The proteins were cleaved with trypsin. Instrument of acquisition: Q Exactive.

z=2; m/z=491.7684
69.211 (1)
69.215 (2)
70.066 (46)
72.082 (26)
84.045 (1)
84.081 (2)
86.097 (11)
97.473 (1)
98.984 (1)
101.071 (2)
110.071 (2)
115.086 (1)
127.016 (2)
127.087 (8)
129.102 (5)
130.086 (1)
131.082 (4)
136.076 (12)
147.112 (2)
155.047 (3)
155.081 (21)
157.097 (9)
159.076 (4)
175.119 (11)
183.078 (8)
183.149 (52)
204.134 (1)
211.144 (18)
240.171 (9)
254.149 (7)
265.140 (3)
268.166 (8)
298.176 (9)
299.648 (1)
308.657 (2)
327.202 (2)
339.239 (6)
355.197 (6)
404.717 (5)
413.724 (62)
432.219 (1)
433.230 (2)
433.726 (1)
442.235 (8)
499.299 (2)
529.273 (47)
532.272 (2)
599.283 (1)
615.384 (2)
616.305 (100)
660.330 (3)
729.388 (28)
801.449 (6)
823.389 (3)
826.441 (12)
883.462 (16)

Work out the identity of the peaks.
y5+ 616.305 | y7++ 413.724 | internal PI-CO 183.149 | y4+ 529.273 | imm. P 70.066 | y6+ 729.388 | imm. V 72.082 | internal GP 155.081 | internal PI 211.144 | y8+ 883.462 | y7+ 826.441 | imm. L/I 86.097 | y1+ 175.119 | b2+ 157.097 | internal PIS 298.176 | y8++ 442.235 | internal GPI 268.166 | internal GP-CO 127.087 | b3+ 254.149 | internal GPIS 355.197 | a2+ 129.102 | y7-H2O++ 404.717 | y4++ 265.140 | y8-H2O++ 433.230 | imm. Q 101.071 | y5++ 308.657 | y8-NH3++ 433.726 | imm. E-H2O 84.045 | y5-H2O++ 299.648 | y5-NH3+ 599.283 | y3+ 432.219

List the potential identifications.
VGPISPQER
Est. probability: 0.99

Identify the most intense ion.
Ion: y5+. m/z: 616.305. Corresponds to the last 5 residues (SPQER), charge 1+.

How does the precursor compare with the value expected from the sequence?
A theoretical m/z of 491.7694 puts the error at -2.1 ppm.

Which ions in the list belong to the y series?
y1, y3, y4, y5, y6, y7 and y8.